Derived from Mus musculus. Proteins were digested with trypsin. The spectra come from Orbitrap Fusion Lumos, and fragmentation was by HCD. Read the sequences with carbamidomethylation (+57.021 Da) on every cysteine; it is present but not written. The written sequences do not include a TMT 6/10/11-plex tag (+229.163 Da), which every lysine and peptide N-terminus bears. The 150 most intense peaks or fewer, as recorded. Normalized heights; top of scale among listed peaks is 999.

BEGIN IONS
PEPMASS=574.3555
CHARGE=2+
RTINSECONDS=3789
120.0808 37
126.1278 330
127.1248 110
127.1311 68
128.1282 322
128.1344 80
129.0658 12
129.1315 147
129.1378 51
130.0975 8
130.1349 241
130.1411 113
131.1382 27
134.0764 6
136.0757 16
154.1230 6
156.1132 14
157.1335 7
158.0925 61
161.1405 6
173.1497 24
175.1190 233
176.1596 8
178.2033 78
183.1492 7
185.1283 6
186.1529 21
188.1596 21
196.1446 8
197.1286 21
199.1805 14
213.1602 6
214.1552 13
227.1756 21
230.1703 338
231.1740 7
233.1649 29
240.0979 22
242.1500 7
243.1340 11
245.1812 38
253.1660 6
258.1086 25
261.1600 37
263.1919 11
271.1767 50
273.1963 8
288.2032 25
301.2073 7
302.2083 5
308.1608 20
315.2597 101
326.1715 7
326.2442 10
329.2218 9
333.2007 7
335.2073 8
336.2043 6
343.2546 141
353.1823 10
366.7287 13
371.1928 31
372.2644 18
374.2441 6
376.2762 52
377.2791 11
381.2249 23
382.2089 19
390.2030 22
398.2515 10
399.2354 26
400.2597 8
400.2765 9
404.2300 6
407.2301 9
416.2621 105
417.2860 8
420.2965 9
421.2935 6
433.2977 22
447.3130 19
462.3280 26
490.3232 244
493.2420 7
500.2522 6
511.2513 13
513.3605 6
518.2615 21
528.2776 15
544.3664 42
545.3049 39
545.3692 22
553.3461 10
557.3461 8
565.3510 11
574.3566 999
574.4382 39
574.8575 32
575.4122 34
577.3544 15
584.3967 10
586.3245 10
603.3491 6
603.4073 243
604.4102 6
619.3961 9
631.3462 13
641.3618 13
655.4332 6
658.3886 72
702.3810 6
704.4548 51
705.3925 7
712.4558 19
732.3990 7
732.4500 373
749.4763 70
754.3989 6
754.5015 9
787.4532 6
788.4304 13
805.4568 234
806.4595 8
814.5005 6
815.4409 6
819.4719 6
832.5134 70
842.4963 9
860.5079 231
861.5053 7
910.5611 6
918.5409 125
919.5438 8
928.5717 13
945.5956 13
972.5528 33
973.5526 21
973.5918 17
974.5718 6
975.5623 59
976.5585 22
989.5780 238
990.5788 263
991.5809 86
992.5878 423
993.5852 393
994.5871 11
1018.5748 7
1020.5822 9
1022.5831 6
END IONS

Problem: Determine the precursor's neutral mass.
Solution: 1146.696 Da, where the mass equals 2 times (m/z − 1.00728).

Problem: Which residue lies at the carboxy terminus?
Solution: R (arginine).

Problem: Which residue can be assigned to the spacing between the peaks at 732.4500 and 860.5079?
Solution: The spacing of 128.0579 matches glutamine (Q), whose residue mass is 128.0586.

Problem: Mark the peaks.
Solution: 175.1190 [y1]; 288.2032 [y2]; 416.2621 [y3]; 545.3049 [y4]; 658.3886 [y5]; 805.4568 [y6]; 343.2546 [b1]; 490.3232 [b2]; 603.4073 [b3]; 732.4500 [b4]; 860.5079 [b5]; 973.5918 [b6]; 158.0925 [y1-NH3]; 271.1767 [y2-NH3]; 398.2515 [y3-H2O]; 399.2354 [y3-NH3]; 528.2776 [y4-NH3]; 641.3618 [y5-NH3]; 787.4532 [y6-H2O]; 788.4304 [y6-NH3]; 842.4963 [b5-H2O]; 315.2597 [a1]; 462.3280 [a2]; 704.4548 [a4]; 832.5134 [a5]; 945.5956 [a6]; 565.3510 [precursor-H2O++]; 574.3566 [precursor++]; 214.1552 [int QI-CO]; 233.1649 [int FL-CO]; 240.0979 [int EQ-H2O]; 242.1500 [int QI]; 243.1340 [int LE]; 258.1086 [int EQ]; 261.1600 [int FL]; 353.1823 [int LEQ-H2O]; 371.1928 [int LEQ]; 390.2030 [int FLE]; 518.2615 [int FLEQ]; 120.0808 [imm. F]; 230.1703 [tag ion]; 126.1278 [tag reporter]; 127.1248 [tag reporter]; 127.1311 [tag reporter]; 128.1282 [tag reporter]; 128.1344 [tag reporter]; 129.1315 [tag reporter]; 129.1378 [tag reporter]; 130.1349 [tag reporter]; 130.1411 [tag reporter]; 131.1382 [tag reporter]; 231.1740 [tag ion 13C]; 574.8575 [precursor++ 13C]; 604.4102 [b3 13C]; 806.4595 [y6 13C]; 861.5053 [b5 13C]

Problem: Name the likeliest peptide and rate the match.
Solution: LFLEQIR (confident)

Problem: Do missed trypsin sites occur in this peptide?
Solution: Missed cleavages: none.

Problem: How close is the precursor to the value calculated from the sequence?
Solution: The error is +0.1 ppm, given a calculated m/z of 574.3555.

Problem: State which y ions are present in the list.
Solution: y1, y2, y3, y4, y5 and y6.

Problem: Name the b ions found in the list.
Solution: b1, b2, b3, b4, b5 and b6.